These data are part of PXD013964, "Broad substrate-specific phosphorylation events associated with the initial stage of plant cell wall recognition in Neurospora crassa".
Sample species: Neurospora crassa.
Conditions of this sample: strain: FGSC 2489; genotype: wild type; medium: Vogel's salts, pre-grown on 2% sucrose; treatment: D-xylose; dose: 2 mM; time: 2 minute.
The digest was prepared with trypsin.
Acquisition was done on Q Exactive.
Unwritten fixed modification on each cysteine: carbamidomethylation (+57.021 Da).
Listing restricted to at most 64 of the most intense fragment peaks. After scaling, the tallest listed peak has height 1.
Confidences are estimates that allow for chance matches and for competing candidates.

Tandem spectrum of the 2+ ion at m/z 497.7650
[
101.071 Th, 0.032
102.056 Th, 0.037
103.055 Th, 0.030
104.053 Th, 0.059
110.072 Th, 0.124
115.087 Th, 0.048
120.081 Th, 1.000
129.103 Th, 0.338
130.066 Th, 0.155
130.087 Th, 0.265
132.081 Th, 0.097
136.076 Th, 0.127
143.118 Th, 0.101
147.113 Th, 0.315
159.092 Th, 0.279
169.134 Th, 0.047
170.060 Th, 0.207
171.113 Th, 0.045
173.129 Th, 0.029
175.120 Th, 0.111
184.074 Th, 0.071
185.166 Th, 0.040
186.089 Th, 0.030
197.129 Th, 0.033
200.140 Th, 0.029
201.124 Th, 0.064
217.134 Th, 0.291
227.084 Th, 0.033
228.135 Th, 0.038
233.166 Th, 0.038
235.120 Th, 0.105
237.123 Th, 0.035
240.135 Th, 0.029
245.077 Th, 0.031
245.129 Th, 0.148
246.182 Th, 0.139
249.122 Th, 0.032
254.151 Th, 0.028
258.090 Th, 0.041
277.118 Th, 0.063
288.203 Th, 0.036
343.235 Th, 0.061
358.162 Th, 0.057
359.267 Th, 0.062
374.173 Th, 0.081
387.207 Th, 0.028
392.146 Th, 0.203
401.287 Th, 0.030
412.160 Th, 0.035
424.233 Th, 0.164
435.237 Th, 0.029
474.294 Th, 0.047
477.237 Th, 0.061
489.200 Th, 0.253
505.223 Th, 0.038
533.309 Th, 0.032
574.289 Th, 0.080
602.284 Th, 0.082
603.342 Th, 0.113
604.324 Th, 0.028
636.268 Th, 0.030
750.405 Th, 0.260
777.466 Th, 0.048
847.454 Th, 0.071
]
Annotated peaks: 147.113: y_1 | 246.182: y_2 | 359.267: y_3 | 474.294: y_4 | 603.342: y_5 | 750.405: y_6 | 847.454: y_7 | 424.233: y_7(2+) | 245.129: b_2 | 636.268: b_5 | 129.103: y_1-18 | 130.087: y_1-17 | 217.134: a_2 | 245.077: internal-ED | 249.122: internal-FE-28 | 277.118: internal-FE | 358.162: internal-EDI | 374.173: internal-PFE | 392.146: internal-FED | 489.200: internal-PFED | 602.284: internal-PFEDI | 102.056: imm(E) | 120.081: imm(F)
Leading candidate: FPFEDIVK (0.99)
Mods: none; Elemental formula: C49H71N9O13; Calculated monoisotopic mass: 993.5171 Da; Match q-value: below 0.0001; Species: Neurospora crassa; Neutral mass: 993.515 Da; Residues whose order the peaks leave open: none